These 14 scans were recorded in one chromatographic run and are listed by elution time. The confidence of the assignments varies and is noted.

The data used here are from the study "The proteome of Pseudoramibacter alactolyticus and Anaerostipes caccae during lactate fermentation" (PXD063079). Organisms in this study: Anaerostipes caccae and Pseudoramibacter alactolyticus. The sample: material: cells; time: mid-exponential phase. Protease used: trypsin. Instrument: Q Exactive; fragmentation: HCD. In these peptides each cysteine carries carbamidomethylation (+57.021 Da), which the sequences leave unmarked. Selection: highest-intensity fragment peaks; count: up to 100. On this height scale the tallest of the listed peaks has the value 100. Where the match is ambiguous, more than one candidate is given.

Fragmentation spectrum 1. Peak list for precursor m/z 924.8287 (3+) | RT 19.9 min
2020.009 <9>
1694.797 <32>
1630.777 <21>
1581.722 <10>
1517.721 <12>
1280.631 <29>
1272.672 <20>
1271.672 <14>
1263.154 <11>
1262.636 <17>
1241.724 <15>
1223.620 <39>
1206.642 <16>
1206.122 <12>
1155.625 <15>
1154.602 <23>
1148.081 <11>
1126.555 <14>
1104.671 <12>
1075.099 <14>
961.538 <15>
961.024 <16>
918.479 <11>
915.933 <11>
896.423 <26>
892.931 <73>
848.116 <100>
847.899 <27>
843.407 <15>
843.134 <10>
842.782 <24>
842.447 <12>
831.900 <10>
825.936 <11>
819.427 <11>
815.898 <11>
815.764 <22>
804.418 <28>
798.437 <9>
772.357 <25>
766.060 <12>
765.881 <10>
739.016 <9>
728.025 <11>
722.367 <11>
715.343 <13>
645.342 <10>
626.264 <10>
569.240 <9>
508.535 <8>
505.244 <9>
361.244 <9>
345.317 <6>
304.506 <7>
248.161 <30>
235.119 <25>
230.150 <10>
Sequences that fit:
1. TKPHCNIGTIGHVDHGKTTLTAAITK via the M+1 peak | probable
What each peak is: 248.16 [y(2)], 361.24 [y(3)], 1104.67 [y(11)], 1241.72 [y(12)], 961.02 [y(19)++], 1154.60 [y(22)++], 815.76 [y(23)+++], 1271.67 [y(24)++], 848.12 [y(24)+++], 230.15 [b(2)], 505.24 [b(9)++], 765.88 [b(14)++], 1206.12 [b(23)++], 1262.64 [b(24)++], 1263.15 [y(24)-NH3++], 1126.56 [b(21)-NH3++], 918.48 [precursor-H2O+++]

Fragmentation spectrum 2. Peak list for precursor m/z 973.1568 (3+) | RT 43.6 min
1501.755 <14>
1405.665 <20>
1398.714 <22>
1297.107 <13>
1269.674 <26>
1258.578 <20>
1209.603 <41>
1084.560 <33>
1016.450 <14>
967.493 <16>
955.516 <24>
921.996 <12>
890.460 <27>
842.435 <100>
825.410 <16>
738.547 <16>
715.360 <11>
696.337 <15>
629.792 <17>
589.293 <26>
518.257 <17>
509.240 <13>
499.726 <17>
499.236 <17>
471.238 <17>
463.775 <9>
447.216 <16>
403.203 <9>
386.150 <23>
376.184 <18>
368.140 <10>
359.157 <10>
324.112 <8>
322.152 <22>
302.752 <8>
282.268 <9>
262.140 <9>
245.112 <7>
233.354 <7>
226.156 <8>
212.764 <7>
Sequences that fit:
1. M[Oxidation]THISTGGGASLEFLEGKELPGVAAANDK via the M+1 peak | probable
2. MTH[Oxidation]ISTGGGASLEFLEGKELPGVAAANDK via the M+1 peak | unlikely
What each peak is, taking the likeliest candidate: 262.14 [y(2)], 376.18 [y(3)], 447.22 [y(4)], 518.26 [y(5)], 589.29 [y(6)], 842.44 [y(9)], 955.52 [y(10)], 1084.56 [y(11)], 1269.67 [y(13)], 1398.71 [y(14)], 1209.60 [y(25)++], 386.15 [b(3)], 499.24 [b(4)], 1016.45 [b(11)], 1258.58 [b(13)], 629.79 [b(13)++], 1405.67 [b(14)], 245.11 [y(2)-NH3], 359.16 [y(3)-NH3], 825.41 [y(9)-NH3], 322.15 [b(3)-CH4SO], 368.14 [b(3)-H2O], 499.73 [b(11)-H2O++], 471.24 [a(4)]

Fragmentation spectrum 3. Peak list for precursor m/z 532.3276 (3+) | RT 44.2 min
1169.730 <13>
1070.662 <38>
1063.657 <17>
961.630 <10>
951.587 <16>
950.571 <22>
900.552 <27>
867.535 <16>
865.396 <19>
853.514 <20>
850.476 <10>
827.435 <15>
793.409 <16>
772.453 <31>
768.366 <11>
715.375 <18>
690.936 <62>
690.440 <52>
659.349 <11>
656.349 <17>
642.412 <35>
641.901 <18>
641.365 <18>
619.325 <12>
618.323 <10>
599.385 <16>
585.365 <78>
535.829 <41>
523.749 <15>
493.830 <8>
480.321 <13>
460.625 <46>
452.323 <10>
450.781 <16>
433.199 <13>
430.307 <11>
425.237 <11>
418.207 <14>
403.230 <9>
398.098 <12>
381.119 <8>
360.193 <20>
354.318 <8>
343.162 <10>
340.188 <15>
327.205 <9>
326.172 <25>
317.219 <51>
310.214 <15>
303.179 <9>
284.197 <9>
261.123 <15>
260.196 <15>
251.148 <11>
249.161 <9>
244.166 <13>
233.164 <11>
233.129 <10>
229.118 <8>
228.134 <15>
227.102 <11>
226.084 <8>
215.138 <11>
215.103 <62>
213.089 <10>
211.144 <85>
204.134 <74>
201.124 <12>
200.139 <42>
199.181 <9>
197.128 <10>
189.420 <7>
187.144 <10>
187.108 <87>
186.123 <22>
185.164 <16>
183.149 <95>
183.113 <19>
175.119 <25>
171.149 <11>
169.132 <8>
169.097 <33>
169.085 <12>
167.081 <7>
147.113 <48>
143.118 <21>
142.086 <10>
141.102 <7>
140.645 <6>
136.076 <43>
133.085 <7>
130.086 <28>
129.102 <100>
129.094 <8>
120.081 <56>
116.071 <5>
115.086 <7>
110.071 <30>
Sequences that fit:
1. VDPLVGLKENVILGK via the M+1 peak | confident
What each peak is: 147.11 [y(1)], 204.13 [y(2)], 317.22 [y(3)], 430.31 [y(4)], 772.45 [y(7)], 900.55 [y(8)], 450.78 [y(8)++], 1070.66 [y(10)], 535.83 [y(10)++], 1169.73 [y(11)], 585.37 [y(11)++], 641.90 [y(12)++], 690.44 [y(13)++], 460.63 [y(13)+++], 215.10 [b(2)], 425.24 [b(4)], 129.10 [y(1)-H2O], 130.09 [y(1)-NH3], 186.12 [y(2)-H2O], 187.11 [a(2)], 284.20 [internal ILG], 310.21 [internal PLV], 326.17 [internal DPL], 327.21 [internal NVI], 343.16 [internal ENV], 480.32 [internal PLVGL], 690.94 [y(13)++ isotope]

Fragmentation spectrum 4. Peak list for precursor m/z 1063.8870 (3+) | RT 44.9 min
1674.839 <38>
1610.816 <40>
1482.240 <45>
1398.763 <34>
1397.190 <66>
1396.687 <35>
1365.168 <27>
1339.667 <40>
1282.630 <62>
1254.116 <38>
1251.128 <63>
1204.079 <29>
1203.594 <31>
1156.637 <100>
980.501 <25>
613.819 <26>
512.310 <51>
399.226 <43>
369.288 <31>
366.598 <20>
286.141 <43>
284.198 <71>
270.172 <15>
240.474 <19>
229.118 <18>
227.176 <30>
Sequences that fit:
1. IIGIDLGTTNSCVAVM[Oxidation]EGGKPTVITNAEGVR via the M+1 peak | probable
What each peak is: 1156.64 [y(11)], 1398.76 [y(14)], 1674.84 [y(16)], 1203.59 [y(23)++], 1254.12 [y(24)++], 1282.63 [y(25)++], 1396.69 [y(27)++], 227.18 [b(2)], 284.20 [b(3)], 512.31 [b(5)], 229.12 [internal ID], 286.14 [internal GID], 399.23 [internal IGID], 1397.19 [y(27)++ isotope]

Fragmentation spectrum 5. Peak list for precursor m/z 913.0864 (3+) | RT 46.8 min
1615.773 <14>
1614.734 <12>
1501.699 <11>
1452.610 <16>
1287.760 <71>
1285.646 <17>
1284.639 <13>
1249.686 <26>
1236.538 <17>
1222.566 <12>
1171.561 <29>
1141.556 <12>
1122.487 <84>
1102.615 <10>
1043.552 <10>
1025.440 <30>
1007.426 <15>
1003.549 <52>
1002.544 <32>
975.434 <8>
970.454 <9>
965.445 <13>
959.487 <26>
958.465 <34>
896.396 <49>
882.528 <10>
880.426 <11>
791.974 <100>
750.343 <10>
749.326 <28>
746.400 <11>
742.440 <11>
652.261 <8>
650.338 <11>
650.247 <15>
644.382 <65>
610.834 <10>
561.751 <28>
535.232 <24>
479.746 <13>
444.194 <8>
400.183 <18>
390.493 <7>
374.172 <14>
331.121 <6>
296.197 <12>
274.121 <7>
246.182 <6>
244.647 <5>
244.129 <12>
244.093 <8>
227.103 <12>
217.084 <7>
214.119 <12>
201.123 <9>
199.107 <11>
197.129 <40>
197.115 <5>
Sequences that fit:
1. NVDAIHPGYGFLSENPEFVDACER via the M+1 peak | confident
What each peak is: 535.23 [y(4)], 749.33 [y(6)], 896.40 [y(7)], 1025.44 [y(8)], 1122.49 [y(9)], 561.75 [y(9)++], 1236.54 [y(10)], 1452.61 [y(12)], 214.12 [b(2)], 400.18 [b(4)], 650.34 [b(6)], 1171.56 [b(11)], 1284.64 [b(12)], 1007.43 [y(8)-H2O], 374.17 [internal PEF], 1285.65 [b(12) isotope]

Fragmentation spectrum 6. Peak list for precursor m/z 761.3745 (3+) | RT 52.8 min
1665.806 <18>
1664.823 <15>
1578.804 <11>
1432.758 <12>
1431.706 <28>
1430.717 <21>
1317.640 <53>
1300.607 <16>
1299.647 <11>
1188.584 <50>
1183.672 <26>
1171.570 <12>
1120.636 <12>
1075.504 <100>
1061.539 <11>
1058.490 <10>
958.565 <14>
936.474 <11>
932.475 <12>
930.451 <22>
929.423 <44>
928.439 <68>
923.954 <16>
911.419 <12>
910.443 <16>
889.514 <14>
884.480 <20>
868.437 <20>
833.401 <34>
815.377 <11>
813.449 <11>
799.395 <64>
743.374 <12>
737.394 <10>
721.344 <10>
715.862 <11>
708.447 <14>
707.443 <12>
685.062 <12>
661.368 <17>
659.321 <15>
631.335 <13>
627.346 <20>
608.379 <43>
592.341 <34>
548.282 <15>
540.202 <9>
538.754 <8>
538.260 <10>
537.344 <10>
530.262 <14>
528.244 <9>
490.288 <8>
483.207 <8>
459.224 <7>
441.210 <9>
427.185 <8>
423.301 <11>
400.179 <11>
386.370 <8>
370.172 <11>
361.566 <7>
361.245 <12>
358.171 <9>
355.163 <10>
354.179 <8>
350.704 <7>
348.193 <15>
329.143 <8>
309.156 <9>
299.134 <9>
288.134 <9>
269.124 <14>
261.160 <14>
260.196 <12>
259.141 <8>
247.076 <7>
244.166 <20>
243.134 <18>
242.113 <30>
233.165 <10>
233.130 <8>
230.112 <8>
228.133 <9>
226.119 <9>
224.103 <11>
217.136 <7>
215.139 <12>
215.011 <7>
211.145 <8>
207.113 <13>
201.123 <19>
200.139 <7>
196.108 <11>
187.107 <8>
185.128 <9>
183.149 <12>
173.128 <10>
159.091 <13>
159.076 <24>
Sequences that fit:
1. GTTGTQASFLELFEGDHETIK via the M+1 peak | confident
What each peak is: 260.20 [y(2)], 361.25 [y(3)], 490.29 [y(4)], 627.35 [y(5)], 799.40 [y(7)], 928.44 [y(8)], 1075.50 [y(9)], 538.26 [y(9)++], 1188.58 [y(10)], 1317.64 [y(11)], 659.32 [y(11)++], 1430.72 [y(12)], 715.86 [y(12)++], 1664.82 [y(14)], 868.44 [y(15)++], 932.48 [y(16)++], 159.08 [b(2)], 911.42 [y(8)-NH3], 1058.49 [y(9)-NH3], 1171.57 [y(10)-NH3], 1300.61 [y(11)-NH3], 923.95 [y(16)-NH3++], 242.11 [b(3)-H2O], 299.13 [b(4)-H2O], 400.18 [b(5)-H2O], 528.24 [b(6)-H2O], 215.14 [internal TI], 230.11 [internal TQ], 233.17 [internal FL-CO], 243.13 [internal LE], 261.16 [internal FL], 348.19 [internal SFL], 358.17 [internal GTQA]

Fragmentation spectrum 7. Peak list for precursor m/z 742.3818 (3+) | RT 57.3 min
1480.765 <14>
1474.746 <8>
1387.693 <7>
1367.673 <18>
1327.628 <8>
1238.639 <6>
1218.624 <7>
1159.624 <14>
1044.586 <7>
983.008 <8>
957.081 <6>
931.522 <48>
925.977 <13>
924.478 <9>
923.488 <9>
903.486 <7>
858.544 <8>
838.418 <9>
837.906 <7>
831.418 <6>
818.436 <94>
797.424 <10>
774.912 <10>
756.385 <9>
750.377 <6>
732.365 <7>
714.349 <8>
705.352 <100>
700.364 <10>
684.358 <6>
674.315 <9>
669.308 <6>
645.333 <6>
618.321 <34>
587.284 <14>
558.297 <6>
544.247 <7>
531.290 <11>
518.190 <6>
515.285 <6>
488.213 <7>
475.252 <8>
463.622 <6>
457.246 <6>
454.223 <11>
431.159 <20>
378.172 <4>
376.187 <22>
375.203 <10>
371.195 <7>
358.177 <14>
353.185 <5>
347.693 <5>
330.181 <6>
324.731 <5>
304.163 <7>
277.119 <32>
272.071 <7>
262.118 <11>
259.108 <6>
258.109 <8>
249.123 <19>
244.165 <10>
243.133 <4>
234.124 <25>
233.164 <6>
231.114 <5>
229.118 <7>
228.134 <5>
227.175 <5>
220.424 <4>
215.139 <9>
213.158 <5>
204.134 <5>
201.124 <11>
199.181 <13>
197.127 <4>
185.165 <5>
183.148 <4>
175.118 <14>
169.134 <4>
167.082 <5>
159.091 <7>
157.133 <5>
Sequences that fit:
1. EFVVTSSPSMDILISSNLER via the M+1 peak | confident
What each peak is: 175.12 [y(1)], 304.16 [y(2)], 531.29 [y(4)], 618.32 [y(5)], 705.35 [y(6)], 353.19 [y(6)++], 818.44 [y(7)], 931.52 [y(8)], 1044.59 [y(9)], 1159.62 [y(10)], 1474.75 [y(13)], 277.12 [b(2)], 376.19 [b(3)], 475.25 [b(4)], 750.38 [b(7)], 259.11 [b(2)-H2O], 358.18 [b(3)-H2O], 457.25 [b(4)-H2O], 558.30 [b(5)-H2O], 645.33 [b(6)-H2O], 732.37 [b(7)-H2O], 249.12 [a(2)], 199.18 [internal IL-CO], 201.12 [internal VT], 215.14 [internal LE-CO], 227.18 [internal IL], 228.13 [internal NL], 229.12 [internal DI], 243.13 [internal LE], 431.16 [internal PSMD], 544.25 [internal PSMDI]

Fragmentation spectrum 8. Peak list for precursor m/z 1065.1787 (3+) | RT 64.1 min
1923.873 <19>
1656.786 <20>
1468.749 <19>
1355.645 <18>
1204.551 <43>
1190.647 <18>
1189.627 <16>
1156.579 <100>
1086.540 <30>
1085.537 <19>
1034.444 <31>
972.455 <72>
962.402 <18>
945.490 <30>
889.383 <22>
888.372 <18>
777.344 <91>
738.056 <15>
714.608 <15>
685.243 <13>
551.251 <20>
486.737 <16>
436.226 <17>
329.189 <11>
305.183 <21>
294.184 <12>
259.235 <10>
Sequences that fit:
1. LREGGCLADIAPTLIEM[Oxidation]MGLEQPEDMTGK via the M+2 peak | possible
2. LREGGCLADIAPTLIEMM[Oxidation]GLEQPEDMTGK via the M+2 peak | unlikely
3. LREGGCLADIAP[Oxidation]TLIEMMGLEQPEDMTGK via the M+2 peak | unlikely
What each peak is, taking the likeliest candidate: 305.18 [y(3)], 436.23 [y(4)], 551.25 [y(5)], 777.34 [y(7)], 1034.44 [y(9)], 1204.55 [y(11)], 972.46 [b(9)], 486.74 [b(9)++], 1085.54 [b(10)], 1156.58 [b(11)], 888.37 [y(8)-NH3], 1086.54 [b(10) isotope]

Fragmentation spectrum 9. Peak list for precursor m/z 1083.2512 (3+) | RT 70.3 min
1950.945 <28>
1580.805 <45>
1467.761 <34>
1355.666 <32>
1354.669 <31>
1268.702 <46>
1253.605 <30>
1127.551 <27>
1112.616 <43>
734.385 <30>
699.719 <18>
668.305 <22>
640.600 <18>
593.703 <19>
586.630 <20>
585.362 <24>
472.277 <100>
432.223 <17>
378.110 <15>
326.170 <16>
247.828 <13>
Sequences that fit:
1. IVEAAAEHFGTLDILVNNAGVLDEGLLPIDK via the M+1 peak | possible
What each peak is: 472.28 [y(4)], 585.36 [y(5)], 1112.62 [y(10)], 1268.70 [y(12)], 1354.67 [b(13)], 1467.76 [b(14)], 734.39 [b(14)++], 1580.81 [b(15)], 326.17 [internal PID], 1355.67 [b(13) isotope]

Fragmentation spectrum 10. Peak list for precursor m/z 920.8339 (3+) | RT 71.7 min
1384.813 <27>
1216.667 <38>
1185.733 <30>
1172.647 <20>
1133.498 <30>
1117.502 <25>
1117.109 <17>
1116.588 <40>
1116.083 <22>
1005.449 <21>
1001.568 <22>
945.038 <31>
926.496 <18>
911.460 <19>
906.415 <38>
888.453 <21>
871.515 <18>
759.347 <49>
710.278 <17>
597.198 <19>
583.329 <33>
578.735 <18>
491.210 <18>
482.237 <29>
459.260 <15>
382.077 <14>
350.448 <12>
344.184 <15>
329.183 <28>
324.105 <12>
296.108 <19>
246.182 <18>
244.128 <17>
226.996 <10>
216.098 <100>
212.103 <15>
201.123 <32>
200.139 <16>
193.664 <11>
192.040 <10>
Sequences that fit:
1. SQLSLDDLFDQ[Deamidated]IQAGSVKDLNIIVK | likely
2. SQLSLDDLFDQIQAGSVKDLNIIVK via the M+1 peak | unlikely
3. SQLSLDDLFDQIQ[Deamidated]AGSVKDLNIIVK | unlikely
What each peak is, taking the likeliest candidate: 246.18 [y(2)], 1185.73 [y(11)], 1384.81 [y(13)], 945.04 [y(17)++], 1001.57 [y(18)++], 1116.59 [y(20)++], 1216.67 [y(22)++], 216.10 [b(2)], 329.18 [b(3)], 759.35 [b(7)], 1117.50 [b(10)-NH3], 201.12 [internal LS], 244.13 [internal KD]

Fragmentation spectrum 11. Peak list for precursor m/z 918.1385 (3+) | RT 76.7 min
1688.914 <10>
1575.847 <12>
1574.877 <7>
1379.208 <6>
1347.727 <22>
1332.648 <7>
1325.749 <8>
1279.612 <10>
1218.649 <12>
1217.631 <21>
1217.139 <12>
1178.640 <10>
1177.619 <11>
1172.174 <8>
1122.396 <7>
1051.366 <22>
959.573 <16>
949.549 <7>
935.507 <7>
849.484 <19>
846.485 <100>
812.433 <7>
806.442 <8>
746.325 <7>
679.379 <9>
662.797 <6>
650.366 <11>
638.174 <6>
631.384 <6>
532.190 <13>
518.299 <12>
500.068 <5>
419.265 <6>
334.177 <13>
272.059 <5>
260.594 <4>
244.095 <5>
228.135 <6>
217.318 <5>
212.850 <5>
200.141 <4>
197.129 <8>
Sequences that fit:
1. VSMPGMMDTILN[Deamidated]LGLNDVAVEGFAKK via the M+1 peak | likely
2. VSMPGMMDTILNLGLNDVAVEGFAKK via the M+2 peak | unlikely
What each peak is, taking the likeliest candidate: 679.38 [y(6)], 849.48 [y(8)], 1177.62 [y(11)], 1347.73 [y(13)], 1575.85 [y(15)], 1688.91 [y(16)], 1217.63 [y(23)++], 532.19 [internal PGMMD]

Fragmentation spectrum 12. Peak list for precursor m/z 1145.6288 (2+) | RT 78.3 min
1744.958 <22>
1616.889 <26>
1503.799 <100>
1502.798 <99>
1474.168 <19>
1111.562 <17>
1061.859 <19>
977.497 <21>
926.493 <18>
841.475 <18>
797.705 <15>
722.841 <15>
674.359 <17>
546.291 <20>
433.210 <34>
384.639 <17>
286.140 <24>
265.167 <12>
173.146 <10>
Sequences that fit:
1. GIDFIQIPTTLLSQVDSSIGGK via the M+1 peak | probable
What each peak is: 977.50 [y(10)], 1502.80 [y(15)], 286.14 [b(3)], 433.21 [b(4)], 546.29 [b(5)], 674.36 [b(6)], 1503.80 [y(15) isotope]

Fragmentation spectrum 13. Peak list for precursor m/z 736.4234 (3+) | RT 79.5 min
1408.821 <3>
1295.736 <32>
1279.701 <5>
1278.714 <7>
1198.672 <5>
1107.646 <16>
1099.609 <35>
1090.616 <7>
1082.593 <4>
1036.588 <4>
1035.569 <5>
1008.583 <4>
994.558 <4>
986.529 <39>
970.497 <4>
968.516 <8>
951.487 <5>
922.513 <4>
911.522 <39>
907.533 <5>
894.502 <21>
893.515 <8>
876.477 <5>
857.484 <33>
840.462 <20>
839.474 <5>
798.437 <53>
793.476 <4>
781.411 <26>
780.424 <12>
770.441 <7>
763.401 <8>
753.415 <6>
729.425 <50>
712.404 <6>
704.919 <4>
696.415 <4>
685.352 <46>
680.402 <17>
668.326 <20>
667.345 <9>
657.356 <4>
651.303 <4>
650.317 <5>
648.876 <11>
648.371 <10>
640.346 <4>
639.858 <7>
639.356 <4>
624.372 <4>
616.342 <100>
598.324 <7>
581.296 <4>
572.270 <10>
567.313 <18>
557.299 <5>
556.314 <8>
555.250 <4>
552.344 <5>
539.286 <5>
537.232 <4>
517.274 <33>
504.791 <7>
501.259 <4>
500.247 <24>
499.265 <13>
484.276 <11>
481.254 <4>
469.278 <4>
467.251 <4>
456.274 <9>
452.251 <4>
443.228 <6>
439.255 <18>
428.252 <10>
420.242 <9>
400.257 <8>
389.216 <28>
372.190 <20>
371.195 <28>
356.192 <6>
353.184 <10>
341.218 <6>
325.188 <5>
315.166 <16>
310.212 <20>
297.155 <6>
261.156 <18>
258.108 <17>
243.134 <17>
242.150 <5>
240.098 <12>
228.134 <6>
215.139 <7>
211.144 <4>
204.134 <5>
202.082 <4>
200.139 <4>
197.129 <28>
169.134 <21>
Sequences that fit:
1. ISNIQEILPVLEQIVQQGGK via the M+1 peak | confident
What each peak is: 204.13 [y(2)], 261.16 [y(3)], 389.22 [y(4)], 517.27 [y(5)], 616.34 [y(6)], 729.43 [y(7)], 857.48 [y(8)], 986.53 [y(9)], 1099.61 [y(10)], 1198.67 [y(11)], 1295.74 [y(12)], 648.37 [y(12)++], 1408.82 [y(13)], 704.92 [y(13)++], 315.17 [b(3)], 428.25 [b(4)], 556.31 [b(5)], 685.35 [b(6)], 798.44 [b(7)], 911.52 [b(8)], 1008.58 [b(9)], 1107.65 [b(10)], 372.19 [y(4)-NH3], 500.25 [y(5)-NH3], 712.40 [y(7)-NH3], 840.46 [y(8)-NH3], 968.52 [y(9)-H2O], 1082.59 [y(10)-NH3], 1278.71 [y(12)-NH3], 639.86 [y(12)-NH3++], 994.56 [y(18)-H2O++], 297.16 [b(3)-H2O], 539.29 [b(5)-NH3], 667.35 [b(6)-H2O], 668.33 [b(6)-NH3], 780.42 [b(7)-H2O], 781.41 [b(7)-NH3], 893.52 [b(8)-H2O], 894.50 [b(8)-NH3], 1090.62 [b(10)-NH3], 400.26 [a(4)], 657.36 [a(6)], 770.44 [a(7)], 169.13 [internal PV-CO], 197.13 [internal PV], 200.14 [internal NI-CO], 202.08 [internal SN], 211.14 [internal LP], 215.14 [internal EI-CO], 228.13 [internal NI], 240.10 [internal QE-H2O], 242.15 [internal IQ], 243.13 [internal EI], 258.11 [internal QE], 310.21 [internal LPV], 341.22 [internal QIV], 353.18 [internal IQE-H2O], 356.19 [internal NIQ], 371.20 [internal IQE], 439.26 [internal PVLE], 443.23 [internal SNIQ], 469.28 [internal QIVQ], 484.28 [internal IQEI], 567.31 [internal PVLEQ], 680.40 [internal PVLEQI], 648.88 [y(12)++ isotope]

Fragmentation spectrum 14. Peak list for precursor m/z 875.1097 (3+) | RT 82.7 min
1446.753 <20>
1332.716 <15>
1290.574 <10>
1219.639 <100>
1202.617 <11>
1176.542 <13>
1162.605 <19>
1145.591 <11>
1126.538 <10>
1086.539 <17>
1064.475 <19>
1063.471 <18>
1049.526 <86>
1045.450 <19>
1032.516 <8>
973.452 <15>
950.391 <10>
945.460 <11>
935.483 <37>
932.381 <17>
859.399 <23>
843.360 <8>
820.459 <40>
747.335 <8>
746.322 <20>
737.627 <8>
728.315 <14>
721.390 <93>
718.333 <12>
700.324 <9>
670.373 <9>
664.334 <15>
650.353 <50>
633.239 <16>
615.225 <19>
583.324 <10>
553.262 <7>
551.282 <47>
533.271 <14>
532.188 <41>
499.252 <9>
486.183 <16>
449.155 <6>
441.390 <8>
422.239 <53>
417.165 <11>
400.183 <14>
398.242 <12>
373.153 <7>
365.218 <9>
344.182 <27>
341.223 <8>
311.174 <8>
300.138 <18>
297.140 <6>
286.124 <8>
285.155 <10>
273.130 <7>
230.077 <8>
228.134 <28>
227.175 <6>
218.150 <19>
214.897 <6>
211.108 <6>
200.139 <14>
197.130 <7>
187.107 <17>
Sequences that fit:
1. VSMPGMMDTILNLGLNDVAVEGFAK via the M+1 peak | confident
What each peak is: 218.15 [y(2)], 365.22 [y(3)], 422.24 [y(4)], 551.28 [y(5)], 650.35 [y(6)], 721.39 [y(7)], 820.46 [y(8)], 935.48 [y(9)], 1049.53 [y(10)], 1162.61 [y(11)], 1219.64 [y(12)], 1332.72 [y(13)], 1446.75 [y(14)], 187.11 [b(2)], 950.39 [b(9)], 1063.47 [b(10)], 1176.54 [b(11)], 1290.57 [b(12)], 200.14 [y(2)-H2O], 533.27 [y(5)-H2O], 1032.52 [y(10)-NH3], 1145.59 [y(11)-NH3], 1202.62 [y(12)-NH3], 300.14 [b(3)-H2O], 932.38 [b(9)-H2O], 1045.45 [b(10)-H2O], 227.18 [internal IL], 228.13 [internal LN], 230.08 [internal ND], 285.16 [internal NLG], 286.12 [internal MPG], 373.15 [internal SMPG], 398.24 [internal LNLG], 400.18 [internal GLND], 417.17 [internal MPGM], 532.19 [internal PGMMD], 633.24 [internal PGMMDT], 1064.48 [b(10) isotope]